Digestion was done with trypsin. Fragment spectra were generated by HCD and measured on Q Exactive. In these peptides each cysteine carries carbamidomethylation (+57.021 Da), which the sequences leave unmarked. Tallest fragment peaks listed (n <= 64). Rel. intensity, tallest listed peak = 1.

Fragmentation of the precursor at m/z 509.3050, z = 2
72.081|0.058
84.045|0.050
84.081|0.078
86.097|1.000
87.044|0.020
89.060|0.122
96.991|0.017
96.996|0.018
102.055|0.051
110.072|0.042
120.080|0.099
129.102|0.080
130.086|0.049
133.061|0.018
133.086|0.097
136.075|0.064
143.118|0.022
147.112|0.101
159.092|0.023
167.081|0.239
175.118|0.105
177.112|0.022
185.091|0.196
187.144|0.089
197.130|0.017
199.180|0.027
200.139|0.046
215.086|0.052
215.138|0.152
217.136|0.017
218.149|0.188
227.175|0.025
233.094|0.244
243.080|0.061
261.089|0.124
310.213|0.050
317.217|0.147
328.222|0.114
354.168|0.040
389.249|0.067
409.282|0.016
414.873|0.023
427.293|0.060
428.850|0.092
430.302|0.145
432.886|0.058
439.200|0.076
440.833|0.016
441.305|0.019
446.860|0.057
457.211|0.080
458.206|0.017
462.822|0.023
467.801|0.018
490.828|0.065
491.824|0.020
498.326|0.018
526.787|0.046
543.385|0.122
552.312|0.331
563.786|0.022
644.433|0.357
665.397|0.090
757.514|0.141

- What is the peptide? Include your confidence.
  EMITLLVAK, probability 0.99

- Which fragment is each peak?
  72.081 (imm. V); 84.045 (imm. E-18); 84.081 (imm. K-17); 86.097 (imm. L/I); 102.055 (a1); 129.102 (y1-18); 130.086 (y1-17); 147.112 (y1); 187.144 (IT-28 internal); 197.130 (IT-18 internal); 199.180 (LL-28 internal); 200.139 (y2-18); 215.138 (IT internal); 218.149 (y2); 227.175 (LL internal); 233.094 (a2); 243.080 (b2-18); 261.089 (b2); 310.213 (ITL-18 internal); 317.217 (y3); 328.222 (ITL internal); 427.293 (TLLV internal); 430.302 (y4); 441.305 (ITLL internal); 457.211 (b4-18); 543.385 (y5); 644.433 (y6); 757.514 (y7)

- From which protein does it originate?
  Calcium-dependent secretion activator 1 (Cadps, Q80TJ1), residues 1178 to 1186.

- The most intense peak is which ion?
  Assignment for m/z 86.097: imm. L/I, i.e. the immonium ion of leucine or isoleucine.